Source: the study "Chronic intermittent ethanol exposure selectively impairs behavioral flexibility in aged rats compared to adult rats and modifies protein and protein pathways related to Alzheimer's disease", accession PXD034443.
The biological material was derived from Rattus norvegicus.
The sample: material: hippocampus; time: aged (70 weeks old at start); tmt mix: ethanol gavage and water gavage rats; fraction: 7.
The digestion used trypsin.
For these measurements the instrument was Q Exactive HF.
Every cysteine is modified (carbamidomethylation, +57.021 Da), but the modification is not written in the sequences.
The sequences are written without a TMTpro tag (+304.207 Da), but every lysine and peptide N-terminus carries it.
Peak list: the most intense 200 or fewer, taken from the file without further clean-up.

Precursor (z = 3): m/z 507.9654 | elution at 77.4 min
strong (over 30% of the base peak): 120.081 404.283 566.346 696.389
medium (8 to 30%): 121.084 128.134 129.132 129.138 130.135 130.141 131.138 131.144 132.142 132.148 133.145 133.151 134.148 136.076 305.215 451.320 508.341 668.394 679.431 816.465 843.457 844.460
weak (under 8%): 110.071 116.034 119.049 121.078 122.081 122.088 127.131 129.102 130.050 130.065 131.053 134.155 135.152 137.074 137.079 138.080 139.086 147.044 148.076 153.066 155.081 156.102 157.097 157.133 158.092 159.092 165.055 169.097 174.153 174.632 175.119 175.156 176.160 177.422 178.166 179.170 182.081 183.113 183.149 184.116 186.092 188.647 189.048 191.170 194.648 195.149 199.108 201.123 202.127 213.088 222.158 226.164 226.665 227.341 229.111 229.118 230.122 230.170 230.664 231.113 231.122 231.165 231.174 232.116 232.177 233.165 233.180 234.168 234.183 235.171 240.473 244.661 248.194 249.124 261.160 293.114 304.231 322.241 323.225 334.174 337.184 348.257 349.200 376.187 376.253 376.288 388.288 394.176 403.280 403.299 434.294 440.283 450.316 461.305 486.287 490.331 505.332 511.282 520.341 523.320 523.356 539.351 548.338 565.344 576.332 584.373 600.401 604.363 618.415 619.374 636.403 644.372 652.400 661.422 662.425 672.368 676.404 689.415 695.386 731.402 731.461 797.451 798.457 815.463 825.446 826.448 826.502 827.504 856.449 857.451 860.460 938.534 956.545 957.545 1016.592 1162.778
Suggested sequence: VYEFLDK
Probability correct: 0.99
Molecular formula: C60[13C]14H114N10[15N]4O19; Theoretical neutral mass: 1520.8736 Da; Precursor error: +0.5 ppm; Matched intensity: 87%; From protein: 26S proteasome non-ATPase regulatory subunit 3 (Psmd3, A6HIT6); Protein positions: 213-219; Organism: Rattus norvegicus; Order not shown by the fragments: Y2-E3
Annotated peaks: 451.320 = y1; 226.164 = y1^2; 566.346 = y2; 679.431 = y3; 826.502 = y4; 404.283 = b1; 696.389 = b3; 843.457 = b4; 956.545 = b5; 434.294 = y1-NH3; 548.338 = y2-H2O; 661.422 = y3-H2O; 825.446 = b4-H2O; 938.534 = b5-H2O; 376.288 = a1; 539.351 = a2; 668.394 = a3; 815.463 = a4; 201.123 = internal-LD-CO; 229.118 = internal-LD; 233.165 = internal-FL-CO; 261.160 = internal-FL; 293.114 = internal-YE; 376.187 = internal-FLD; 120.081 = F immonium; 136.076 = Y immonium; 305.215 = cleaved tag; 127.131 = reporter; 128.134 = reporter; 129.132 = reporter; 129.138 = reporter; 130.135 = reporter; 130.141 = reporter; 131.138 = reporter; 131.144 = reporter; 132.142 = reporter; 132.148 = reporter; 133.145 = reporter; 133.151 = reporter; 134.148 = reporter; 134.155 = reporter; 135.152 = reporter; 121.084 = F immonium+i; 122.088 = F immonium+2i; 137.079 = Y immonium+i; 202.127 = internal-LD-CO+i; 226.665 = y1^2+i; 230.122 = internal-LD+i; 234.168 = internal-FL-CO+i; 235.171 = internal-FL-CO+2i